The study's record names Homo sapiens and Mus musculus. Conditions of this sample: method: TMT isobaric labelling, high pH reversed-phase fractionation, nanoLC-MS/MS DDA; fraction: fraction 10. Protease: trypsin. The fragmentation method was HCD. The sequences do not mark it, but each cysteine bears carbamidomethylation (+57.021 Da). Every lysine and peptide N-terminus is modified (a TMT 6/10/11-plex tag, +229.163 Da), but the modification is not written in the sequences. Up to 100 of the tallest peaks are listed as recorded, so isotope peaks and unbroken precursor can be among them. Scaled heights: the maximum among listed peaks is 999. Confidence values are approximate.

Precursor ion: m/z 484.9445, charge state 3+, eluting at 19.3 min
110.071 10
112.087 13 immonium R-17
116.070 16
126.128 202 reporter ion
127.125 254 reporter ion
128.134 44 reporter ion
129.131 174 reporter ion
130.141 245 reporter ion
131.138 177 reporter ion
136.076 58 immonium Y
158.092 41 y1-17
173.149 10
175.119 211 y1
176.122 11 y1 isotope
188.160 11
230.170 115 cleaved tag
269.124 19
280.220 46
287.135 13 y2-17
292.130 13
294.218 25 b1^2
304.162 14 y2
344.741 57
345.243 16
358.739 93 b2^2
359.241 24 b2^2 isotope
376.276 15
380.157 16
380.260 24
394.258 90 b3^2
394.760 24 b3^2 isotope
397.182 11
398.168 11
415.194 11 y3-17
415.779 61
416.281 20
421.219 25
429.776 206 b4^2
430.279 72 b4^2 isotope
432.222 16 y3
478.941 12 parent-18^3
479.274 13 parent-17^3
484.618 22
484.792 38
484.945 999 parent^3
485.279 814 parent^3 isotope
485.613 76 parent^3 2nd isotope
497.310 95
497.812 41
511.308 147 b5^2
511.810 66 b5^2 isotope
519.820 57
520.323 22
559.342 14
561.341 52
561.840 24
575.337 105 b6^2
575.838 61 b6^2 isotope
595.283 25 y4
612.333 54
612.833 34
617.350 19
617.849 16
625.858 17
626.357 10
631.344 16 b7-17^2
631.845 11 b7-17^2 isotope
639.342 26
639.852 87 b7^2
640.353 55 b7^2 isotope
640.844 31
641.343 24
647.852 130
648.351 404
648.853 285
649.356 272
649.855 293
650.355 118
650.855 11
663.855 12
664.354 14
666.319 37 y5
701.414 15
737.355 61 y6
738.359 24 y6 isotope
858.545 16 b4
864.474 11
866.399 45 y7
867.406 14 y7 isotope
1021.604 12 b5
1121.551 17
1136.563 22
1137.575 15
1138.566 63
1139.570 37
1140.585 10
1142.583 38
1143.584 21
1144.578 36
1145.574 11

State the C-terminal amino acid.
Arginine, symbol R.

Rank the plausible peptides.
  KEAAYQER 99%

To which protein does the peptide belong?
RNA-binding protein 25 (RBM25, P49756, Homo sapiens), residues 453 to 460 (not unique: other genes encoding it, 1).